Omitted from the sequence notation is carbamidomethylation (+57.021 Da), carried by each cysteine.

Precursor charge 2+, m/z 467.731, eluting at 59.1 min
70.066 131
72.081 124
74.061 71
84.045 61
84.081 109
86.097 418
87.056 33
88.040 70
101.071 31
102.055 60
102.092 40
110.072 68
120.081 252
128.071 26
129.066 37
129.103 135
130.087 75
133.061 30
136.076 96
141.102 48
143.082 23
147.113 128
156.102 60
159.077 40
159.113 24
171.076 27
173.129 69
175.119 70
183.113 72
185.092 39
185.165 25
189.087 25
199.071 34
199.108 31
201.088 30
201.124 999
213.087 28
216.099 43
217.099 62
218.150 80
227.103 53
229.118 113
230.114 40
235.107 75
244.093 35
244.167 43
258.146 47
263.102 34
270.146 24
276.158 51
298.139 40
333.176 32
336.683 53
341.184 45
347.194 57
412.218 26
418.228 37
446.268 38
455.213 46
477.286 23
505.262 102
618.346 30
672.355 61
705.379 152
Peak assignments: 147.113 (y1 +K), 218.150 (y2 +A), 333.176 (y3 +D), 672.355 (y6 +PEL), 336.683 (y6^2+), 263.102 (b2 +FD), 129.103 (y1-H2O), 130.087 (y1-NH3), 201.124 (y2-NH3), 235.107 (a2), 185.092 (int. DP-CO), 199.108 (int. PE-CO), 213.087 (int. DP), 227.103 (int. PE), 229.118 (int. LD), 455.213 (int. DPEL), 70.066 (immonium P), 84.045 (immonium E-H2O), 84.081 (immonium K-NH3), 86.097 (immonium L/I), 88.040 (immonium D), 102.055 (immonium E), 120.081 (immonium F)
Ranked matches:
1) FDPELDAK	95%
Bond coverage: 4 of 7 | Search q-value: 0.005 | Source protein: Cysteine and histidine-rich domain-containing protein 1 (chp-1, G5EEI8)

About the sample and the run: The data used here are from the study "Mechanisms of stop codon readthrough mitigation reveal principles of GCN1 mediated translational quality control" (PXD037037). The study's record names Caenorhabditis elegans and Homo sapiens. Proteolysis: trypsin. Acquired on Q Exactive HF with HCD.